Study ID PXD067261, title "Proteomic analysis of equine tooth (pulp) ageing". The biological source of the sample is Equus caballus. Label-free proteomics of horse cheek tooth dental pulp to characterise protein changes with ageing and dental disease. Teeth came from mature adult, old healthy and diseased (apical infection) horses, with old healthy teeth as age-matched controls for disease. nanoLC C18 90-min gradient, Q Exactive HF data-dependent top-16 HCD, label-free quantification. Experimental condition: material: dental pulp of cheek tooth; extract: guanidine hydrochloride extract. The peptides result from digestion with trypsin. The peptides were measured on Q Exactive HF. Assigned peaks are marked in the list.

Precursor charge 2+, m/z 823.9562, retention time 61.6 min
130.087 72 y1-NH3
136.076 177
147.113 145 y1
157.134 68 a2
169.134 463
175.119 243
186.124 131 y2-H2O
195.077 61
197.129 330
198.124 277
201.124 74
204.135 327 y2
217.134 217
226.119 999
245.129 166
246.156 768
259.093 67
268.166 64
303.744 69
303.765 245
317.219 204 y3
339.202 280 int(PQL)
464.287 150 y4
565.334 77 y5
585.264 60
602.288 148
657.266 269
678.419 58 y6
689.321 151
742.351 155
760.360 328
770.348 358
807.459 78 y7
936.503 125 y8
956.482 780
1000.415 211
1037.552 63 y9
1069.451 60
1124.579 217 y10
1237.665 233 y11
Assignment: IAPQLSTEELTFLGK
Probability: 99%
Other candidates: none in contention
Error: +3.1 ppm; Explained intensity: 25%; Bonds covered: 11 of 14; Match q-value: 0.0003; Protein: Afamin (AFM, F7B3I5); Measured neutral mass: 1645.898 Da
Further peaks fit a co-eluting peptide: FNEEHIPDSPFVVPVASPSGDAR (3+, m/z 823.07): y1 175.119, y2 246.156, y6 602.288, b5 657.266, y7 689.321, y8 760.360, b6 770.348, y10 956.482, b9 1069.451